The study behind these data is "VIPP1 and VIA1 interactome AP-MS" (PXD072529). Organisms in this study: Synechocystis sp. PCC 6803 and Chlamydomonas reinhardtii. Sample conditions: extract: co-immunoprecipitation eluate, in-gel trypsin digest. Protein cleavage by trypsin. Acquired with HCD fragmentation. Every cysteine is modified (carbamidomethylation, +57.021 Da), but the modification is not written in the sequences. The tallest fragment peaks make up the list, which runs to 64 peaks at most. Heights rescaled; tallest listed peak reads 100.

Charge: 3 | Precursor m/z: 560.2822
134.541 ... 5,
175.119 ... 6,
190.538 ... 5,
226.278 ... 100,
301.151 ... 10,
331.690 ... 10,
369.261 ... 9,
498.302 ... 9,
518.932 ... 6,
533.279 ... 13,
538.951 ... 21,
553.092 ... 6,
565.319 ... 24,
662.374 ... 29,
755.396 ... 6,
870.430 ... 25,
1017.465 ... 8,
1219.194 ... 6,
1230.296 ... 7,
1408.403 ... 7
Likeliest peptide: RIVEQEDM(+15.99)PPVGHR
ID confidence: 0.99
Runners-up: none
Modified residues: oxidation on M8
Monoisotopic mass: 1677.8257 Da
Error: -0.5 ppm
Share of listed intensity explained: 47%
From protein: RNA helicase (CHLRE_10g427700v5, A0A2K3D9L7)
Protein positions: 337-350
Organism: Chlamydomonas reinhardtii
Peak assignments:
175.119  y1
331.690  y6^2+
369.261  b3
498.302  b4
538.951  precursor-64^3+
565.319  y5
662.374  y6
755.396  b6
870.430  b7
1017.465  b8